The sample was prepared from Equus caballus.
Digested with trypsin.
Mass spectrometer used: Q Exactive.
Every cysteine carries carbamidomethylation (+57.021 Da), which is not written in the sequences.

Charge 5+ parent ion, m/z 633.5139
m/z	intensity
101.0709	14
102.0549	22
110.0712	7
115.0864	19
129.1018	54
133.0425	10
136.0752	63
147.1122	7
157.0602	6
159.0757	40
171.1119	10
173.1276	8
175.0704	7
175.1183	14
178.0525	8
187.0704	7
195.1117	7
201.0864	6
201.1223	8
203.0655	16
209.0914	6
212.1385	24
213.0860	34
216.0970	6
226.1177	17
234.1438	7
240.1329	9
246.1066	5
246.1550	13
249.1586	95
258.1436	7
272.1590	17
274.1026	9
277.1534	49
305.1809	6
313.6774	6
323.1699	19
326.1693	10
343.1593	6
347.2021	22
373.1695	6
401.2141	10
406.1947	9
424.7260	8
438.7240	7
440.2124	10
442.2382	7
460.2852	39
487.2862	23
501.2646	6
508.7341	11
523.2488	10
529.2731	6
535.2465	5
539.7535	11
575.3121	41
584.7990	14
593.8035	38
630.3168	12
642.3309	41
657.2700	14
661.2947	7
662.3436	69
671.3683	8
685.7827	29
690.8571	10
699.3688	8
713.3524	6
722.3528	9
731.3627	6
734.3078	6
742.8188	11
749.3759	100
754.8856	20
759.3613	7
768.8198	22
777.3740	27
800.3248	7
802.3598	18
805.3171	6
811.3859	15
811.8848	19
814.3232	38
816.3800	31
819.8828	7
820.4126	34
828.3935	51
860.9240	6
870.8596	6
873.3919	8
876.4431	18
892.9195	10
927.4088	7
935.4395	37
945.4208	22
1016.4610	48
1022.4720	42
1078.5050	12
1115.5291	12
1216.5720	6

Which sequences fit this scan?
KLTSGPSSGNKEPPQPDLNTVAEGETSHASK - 0.99

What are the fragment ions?
| m/z | ion |
|---|---|
| 147.11 | y1 |
| 234.14 | y2 |
| 305.18 | y3 |
| 442.24 | y4 |
| 529.27 | y5 |
| 630.32 | y6 |
| 759.36 | y7 |
| 816.38 | y8 |
| 945.42 | y9 |
| 1016.46 | y10 |
| 508.73 | y10(2+) |
| 1115.53 | y11 |
| 1216.57 | y12 |
| 406.19 | y12(3+) |
| 722.35 | y14(2+) |
| 828.39 | y16(2+) |
| 487.29 | b5 |
| 671.37 | b7 |
| 593.80 | b12(2+) |
| 642.33 | b13(2+) |
| 690.86 | b14(2+) |
| 754.89 | b15(2+) |
| 860.92 | b17(2+) |
| 129.10 | y1-H2O |
| 927.41 | y9-H2O |
| 713.35 | y14-H2O(2+) |
| 819.88 | y16-NH3(2+) |
| 584.80 | b12-H2O(2+) |
| 246.11 | internal-TSG |
| 272.16 | internal-TVA |
| 323.17 | internal-PPQ |
| 326.17 | internal-PDL |
| 343.16 | internal-DLN |
| 440.21 | internal-PDLN |
| 535.25 | internal-PPQPD |
| 101.07 | imm. Q |
| 102.05 | imm. E |
| 110.07 | imm. H |